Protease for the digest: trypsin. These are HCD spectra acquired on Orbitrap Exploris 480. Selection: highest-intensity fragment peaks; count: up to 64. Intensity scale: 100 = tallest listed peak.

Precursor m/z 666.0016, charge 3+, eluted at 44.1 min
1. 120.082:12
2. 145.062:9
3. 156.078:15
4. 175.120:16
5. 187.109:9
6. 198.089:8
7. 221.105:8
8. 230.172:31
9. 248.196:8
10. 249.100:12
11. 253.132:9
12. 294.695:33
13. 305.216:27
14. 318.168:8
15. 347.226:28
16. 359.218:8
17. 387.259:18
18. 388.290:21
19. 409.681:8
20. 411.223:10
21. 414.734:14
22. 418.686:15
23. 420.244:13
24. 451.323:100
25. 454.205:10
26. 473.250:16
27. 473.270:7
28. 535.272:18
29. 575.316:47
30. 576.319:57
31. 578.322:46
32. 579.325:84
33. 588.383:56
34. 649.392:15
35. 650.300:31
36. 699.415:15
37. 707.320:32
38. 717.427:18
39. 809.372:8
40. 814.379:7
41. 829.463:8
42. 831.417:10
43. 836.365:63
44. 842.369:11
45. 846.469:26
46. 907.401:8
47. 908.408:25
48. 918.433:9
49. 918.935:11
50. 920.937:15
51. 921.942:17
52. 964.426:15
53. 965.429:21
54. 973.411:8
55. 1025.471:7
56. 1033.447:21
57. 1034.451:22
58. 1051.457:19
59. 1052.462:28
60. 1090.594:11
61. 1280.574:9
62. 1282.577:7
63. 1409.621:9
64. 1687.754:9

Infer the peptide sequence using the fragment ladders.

A neutral mass of 1994.983 Da follows from the precursor at m/z 666.0016 with charge 3+.

The y ladder begins at 19.018 (water plus a proton) and is read from the C-terminus:
y1 451.323: +432.305 = K(+304.21)
y2 588.383: +137.060 = H
y3 717.427: +129.044 = E
y4 846.469: +129.042 = E
Between the last y ion and the whole peptide (MH+): 1149.52 = a stretch that the mass alone does not identify

Starting from a proton (1.007), the b series reads from the N-terminus:
b1 420.244: +419.237 = D with the terminal +304.21
b2 535.272: +115.028 = D
b3 650.300: +115.028 = D
b4 707.320: +57.020 = G
b5 836.365: +129.045 = E
b6 907.401: +71.036 = A
b7 964.426: +57.025 = G
b8 1051.457: +87.031 = S

Between the cleavages of b 1051.457 and y 846.469, by the precursor mass: 99.07 = V

The matched peptide reads [+304.2071]-DDDGEAGSVEEHK[+304.2071] and has a calculated mass of 1994.968 Da.

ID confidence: almost certain
Fragment matches: 451.323 [y1], 836.365 [b5], 588.383 [y2], 294.695 [y2(2+)], 707.320 [b4], 650.300 [b3], 305.216 [whole tag], 846.469 [y4], 1034.451 [b8-H2O+i], 1033.447 [b8-H2O], 1051.457 [b8], 535.272 [b2], 717.427 [y3], 964.426 [b7], 699.415 [y3-H2O], 414.734 [y4-H2O(2+)], 420.244 [b1], 907.401 [b6], 359.218 [y3(2+)], 473.270 [y5(2+)]